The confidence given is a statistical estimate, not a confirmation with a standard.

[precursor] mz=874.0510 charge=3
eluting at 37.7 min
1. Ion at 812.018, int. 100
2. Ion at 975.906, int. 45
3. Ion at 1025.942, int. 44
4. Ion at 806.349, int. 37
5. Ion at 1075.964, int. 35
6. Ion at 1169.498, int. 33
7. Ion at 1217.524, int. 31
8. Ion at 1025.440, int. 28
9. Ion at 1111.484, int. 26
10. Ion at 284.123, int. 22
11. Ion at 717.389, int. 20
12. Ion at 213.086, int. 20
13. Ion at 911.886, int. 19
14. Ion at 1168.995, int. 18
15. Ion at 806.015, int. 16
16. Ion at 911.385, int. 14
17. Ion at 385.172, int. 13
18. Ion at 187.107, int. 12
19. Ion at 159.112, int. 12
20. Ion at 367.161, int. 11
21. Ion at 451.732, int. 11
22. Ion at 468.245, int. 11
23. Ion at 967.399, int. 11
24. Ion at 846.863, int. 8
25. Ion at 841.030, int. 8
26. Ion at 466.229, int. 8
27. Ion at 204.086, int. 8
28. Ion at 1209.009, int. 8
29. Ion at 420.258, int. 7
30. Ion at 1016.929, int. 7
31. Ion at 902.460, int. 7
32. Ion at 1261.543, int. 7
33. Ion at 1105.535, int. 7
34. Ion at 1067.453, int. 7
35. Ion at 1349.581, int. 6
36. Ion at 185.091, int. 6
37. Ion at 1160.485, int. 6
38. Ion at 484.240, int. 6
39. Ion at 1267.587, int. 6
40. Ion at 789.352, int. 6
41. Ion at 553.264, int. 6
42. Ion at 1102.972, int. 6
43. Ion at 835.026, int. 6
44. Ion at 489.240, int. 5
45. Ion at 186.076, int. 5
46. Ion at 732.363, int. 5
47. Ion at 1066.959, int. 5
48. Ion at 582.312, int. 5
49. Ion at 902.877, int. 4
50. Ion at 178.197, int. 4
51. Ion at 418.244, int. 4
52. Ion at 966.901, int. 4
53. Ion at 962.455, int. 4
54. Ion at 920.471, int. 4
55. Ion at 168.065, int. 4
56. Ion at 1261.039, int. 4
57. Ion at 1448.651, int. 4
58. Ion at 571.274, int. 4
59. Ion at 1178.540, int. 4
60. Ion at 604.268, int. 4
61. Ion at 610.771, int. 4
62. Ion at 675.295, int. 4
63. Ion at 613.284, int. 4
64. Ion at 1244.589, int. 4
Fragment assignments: 159.112 = a2, 185.091 = internal-SP, 187.107 = b2, 213.086 = internal-PD, 284.123 = internal-PDA, 385.172 = internal-PDAT, 484.240 = internal-PDATV, 489.240 = y4, 553.264 = b6-H2O, 571.274 = b6, 604.268 = y5, 610.771 = y10²⁺, 613.284 = internal-PDATVE, 675.295 = y11²⁺, 732.363 = y6, 789.352 = y13²⁺, 812.018 = y21³⁺, 841.030 = y22³⁺, 846.863 = y14²⁺, 902.877 = y15-NH3²⁺, 911.385 = y15²⁺, 911.886 = y15²⁺ M+1, 962.455 = y8, 966.901 = y16-H2O²⁺, 967.399 = y16-NH3²⁺, 975.906 = y16²⁺, 1016.929 = y17-NH3²⁺, 1025.440 = y17²⁺, 1025.942 = y17²⁺ M+1, 1066.959 = y18-H2O²⁺, 1067.453 = y18-NH3²⁺, 1075.964 = y18²⁺, 1102.972 = y19-NH3²⁺, 1111.484 = y19²⁺, 1160.485 = y20-NH3²⁺, 1168.995 = y20²⁺, 1169.498 = y20²⁺ M+1, 1209.009 = y21-NH3²⁺, 1217.524 = y21²⁺, 1261.039 = y22²⁺, 1261.543 = y22²⁺ M+1, 1349.581 = y11, 1448.651 = y12
Putative IDs: {"VSPDATVEEDEVEEETEKDRAEN": 0.99}
Theoretical neutral mass: 2619.1308 Da
Precursor error: +0.2 ppm
Share of listed intensity explained: 77%
Backbone bonds with an ion: 17 of 22
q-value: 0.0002
Source protein: Endoplasmin homolog (LOC112291538, A9SVT7)
Protein positions: 779-801
Species: Physcomitrium patens

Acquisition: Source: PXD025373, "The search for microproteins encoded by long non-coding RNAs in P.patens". The specimen is from Physcomitrium patens. Recorded for this sample: material: gametophore; extract: endogenous peptides. Peptides analyzed as is, no protease digest. The mass spectrometer used was Q Exactive HF, with HCD as the fragmentation method.